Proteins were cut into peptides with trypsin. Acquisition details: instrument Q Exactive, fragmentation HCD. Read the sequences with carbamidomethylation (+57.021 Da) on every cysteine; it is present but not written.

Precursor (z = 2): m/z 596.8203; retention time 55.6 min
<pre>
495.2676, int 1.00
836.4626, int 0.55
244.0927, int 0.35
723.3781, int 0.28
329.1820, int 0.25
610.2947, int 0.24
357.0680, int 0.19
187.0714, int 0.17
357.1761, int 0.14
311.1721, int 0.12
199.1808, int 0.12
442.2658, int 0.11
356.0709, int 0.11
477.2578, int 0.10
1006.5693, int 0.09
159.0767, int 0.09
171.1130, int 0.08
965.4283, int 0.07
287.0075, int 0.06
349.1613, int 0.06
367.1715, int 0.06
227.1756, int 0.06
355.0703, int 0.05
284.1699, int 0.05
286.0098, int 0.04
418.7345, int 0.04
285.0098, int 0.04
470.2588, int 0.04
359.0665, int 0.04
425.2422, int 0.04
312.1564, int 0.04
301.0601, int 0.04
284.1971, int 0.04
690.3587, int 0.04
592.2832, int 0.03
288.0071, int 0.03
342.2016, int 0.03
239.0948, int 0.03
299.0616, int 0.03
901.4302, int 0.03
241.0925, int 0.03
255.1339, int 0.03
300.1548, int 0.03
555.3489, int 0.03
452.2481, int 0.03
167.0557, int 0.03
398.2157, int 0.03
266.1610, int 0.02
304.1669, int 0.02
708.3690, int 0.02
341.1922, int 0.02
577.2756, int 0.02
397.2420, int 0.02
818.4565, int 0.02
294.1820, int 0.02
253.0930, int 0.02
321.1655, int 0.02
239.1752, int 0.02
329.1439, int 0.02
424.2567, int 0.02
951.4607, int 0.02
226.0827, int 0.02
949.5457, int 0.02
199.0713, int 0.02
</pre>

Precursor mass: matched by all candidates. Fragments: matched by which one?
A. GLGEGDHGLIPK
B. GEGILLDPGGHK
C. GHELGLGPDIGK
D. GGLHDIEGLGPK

Selected: B, GEGILLDPGGHK. The counts of b and y ions that match are 4 for A, 14 for B, 1 for C and 0 for D.

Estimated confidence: very strong, 99%
Matched peaks:
ion	m/z
a2	159.0767
int(GI)	171.1130
b2	187.0714
int(IL-CO)	199.1808
b3-H2O	226.0827
int(IL)	227.1756
b3	244.0927
y2-H2O	266.1610
y2	284.1699
int(GIL)	284.1971
int(EGI)	300.1548
a4	329.1820
y3	341.1922
int(LLD)	342.2016
int(PGGH)	349.1613
b4	357.1761
y4	398.2157
y8++	418.7345
a5	442.2658
b5-H2O	452.2481
b5	470.2588
y5	495.2676
y6-H2O	592.2832
y6	610.2947
y7	723.3781
y8-H2O	818.4565
y8	836.4626
y9	949.5457
y10	1006.5693